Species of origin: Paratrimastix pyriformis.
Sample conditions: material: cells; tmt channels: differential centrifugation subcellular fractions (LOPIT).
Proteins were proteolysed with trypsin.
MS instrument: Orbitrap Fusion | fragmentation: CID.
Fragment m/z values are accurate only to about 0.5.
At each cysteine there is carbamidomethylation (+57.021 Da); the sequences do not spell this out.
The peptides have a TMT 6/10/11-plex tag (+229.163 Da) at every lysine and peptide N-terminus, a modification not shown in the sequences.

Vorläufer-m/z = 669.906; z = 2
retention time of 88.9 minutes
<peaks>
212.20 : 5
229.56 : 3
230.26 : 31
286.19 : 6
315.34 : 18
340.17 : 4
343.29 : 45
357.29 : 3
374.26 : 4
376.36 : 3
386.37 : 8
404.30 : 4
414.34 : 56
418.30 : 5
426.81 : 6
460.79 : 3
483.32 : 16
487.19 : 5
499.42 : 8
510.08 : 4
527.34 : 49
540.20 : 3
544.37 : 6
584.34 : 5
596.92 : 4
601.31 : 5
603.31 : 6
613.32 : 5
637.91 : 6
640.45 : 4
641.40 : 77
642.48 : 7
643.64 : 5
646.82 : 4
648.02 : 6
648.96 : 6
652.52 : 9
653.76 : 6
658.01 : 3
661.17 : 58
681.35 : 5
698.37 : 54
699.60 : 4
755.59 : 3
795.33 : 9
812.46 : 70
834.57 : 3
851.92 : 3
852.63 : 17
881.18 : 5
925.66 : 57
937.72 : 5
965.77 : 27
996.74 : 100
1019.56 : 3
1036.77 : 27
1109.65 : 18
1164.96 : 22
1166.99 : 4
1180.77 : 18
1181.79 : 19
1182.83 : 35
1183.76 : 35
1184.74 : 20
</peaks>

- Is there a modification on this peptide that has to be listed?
  No, none to report.

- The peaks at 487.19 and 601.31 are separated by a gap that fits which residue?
  The gap equals 114.12 and corresponds to asparagine (N), which has a residue mass of 114.04.

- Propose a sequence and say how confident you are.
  {"LAINPNLAQR": "secure, 99%"}

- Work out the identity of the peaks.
  374.26  y3
487.19  y4
601.31  y5
698.37  y6
812.46  y7
925.66  y8
996.74  y9
343.29  b1
414.34  b2
527.34  b3
641.40  b4
852.63  b6
965.77  b7
1036.77  b8
1164.96  b9
286.19  y2-NH3
357.29  y3-NH3
584.34  y5-NH3
681.35  y6-NH3
834.57  b6-H2O
1019.56  b8-NH3
315.34  a1
386.37  a2
499.42  a3
937.72  a7
661.17  precursor-H2O^2+
642.48  b4 iso1